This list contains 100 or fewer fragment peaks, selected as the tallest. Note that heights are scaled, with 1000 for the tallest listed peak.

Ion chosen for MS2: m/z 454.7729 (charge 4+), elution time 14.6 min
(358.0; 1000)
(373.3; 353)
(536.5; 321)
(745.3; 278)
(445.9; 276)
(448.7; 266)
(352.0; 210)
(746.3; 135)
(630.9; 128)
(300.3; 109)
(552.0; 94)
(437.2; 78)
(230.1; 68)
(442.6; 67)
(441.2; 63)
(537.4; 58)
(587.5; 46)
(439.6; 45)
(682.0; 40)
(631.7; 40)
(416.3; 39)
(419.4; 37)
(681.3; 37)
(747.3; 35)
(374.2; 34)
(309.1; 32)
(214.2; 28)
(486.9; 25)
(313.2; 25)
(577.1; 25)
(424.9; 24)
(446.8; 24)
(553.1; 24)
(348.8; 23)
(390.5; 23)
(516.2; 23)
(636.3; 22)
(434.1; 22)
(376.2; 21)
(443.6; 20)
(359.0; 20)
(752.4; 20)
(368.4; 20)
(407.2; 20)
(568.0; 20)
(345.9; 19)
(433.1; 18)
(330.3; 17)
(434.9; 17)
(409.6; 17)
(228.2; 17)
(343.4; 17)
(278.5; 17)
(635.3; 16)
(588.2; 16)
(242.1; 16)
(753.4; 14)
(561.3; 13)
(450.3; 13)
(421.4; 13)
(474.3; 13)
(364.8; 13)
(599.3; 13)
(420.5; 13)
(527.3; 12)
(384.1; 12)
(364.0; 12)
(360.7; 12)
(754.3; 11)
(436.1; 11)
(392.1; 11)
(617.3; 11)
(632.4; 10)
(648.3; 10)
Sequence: K[+229.1629]PTSAK[+229.1629]PSSTTPR (very likely, 90%); or [+229.1629]-KPTSAK[+229.1629]PSSTTPR (long shot, 5%)
Too few site-determining ions to place the modification firmly.
Modified residues: a TMT 6/10/11-plex tag on K1 and a TMT 6/10/11-plex tag on K6; Precursor error: +0.3 ppm; Matched intensity: 56%; Bond coverage: 5 of 12; Protein match: Microtubule-associated protein 4 (MAP4, P27816); Taxon: Homo sapiens; Precursor neutral mass: 1815.062 Da
Assigned peaks under the best match:
y3+ 373.3
y7+ 745.3
y8++ 552.0
y9++ 587.5
y10++ 630.9
b6++ 536.5
b5++ or b6+++ 358.0
b9+++ or y11-H2O+++ 448.7
y3+ iso1 374.2
y7+ iso1 746.3

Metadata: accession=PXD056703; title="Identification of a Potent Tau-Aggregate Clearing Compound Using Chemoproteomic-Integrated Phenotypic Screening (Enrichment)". The specimen is from Homo sapiens. Recorded for this sample: strain: SH-SY5Y; material: cell lysate; extract: streptavidin enrichment of probe-labelled proteins. The digesting enzyme was trypsin. Mass spectrometer: Orbitrap Fusion Lumos. Fragmentation method: CID. Low-resolution MS/MS; allow 0.5 m/z on fragment masses.